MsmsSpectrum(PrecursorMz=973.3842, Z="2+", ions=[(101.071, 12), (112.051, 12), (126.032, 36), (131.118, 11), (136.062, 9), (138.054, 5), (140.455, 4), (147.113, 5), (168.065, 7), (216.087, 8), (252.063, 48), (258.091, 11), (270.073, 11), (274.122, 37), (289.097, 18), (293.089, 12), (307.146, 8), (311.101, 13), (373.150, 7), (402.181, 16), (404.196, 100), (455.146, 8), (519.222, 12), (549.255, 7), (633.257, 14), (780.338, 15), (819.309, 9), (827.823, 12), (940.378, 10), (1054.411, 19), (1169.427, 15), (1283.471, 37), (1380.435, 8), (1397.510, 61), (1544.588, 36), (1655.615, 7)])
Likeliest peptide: LC[Carbamidomethyl]QFNNDNC[Carbamidomethyl]FNDPC[Carbamidomethyl]K (0.99)
Modified residues: carbamidomethylation on C2, carbamidomethylation on C9 and carbamidomethylation on C14 | Chemical formula: C79H116N24O28S3 | Calculated monoisotopic mass: 1944.7553 Da | Mass error: -0.7 ppm | Share of listed intensity explained: 69% | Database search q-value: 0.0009 | Stretches of unproven order: L1-C2
Assignments:
mz,ion
101.071,immonium Q
147.113,y1
258.091,internal PC[Carbamidomethyl]
274.122,b2
289.097,internal C[Carbamidomethyl]Q
307.146,y2
402.181,b3
404.196,y3
519.222,y4
549.255,b4
633.257,y5
780.338,y6
827.823,y13-H2O^2
940.378,y7
1054.411,y8
1169.427,y9
1283.471,y10
1397.510,y11
1544.588,y12
1655.615,y13-NH3

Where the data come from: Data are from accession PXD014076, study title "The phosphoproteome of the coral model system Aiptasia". Organism: Exaiptasia diaphana. Proteins were cut into peptides with trypsin. The peak lists were processed by MaxQuant, which moves fragments of known charge to their 1+ m/z.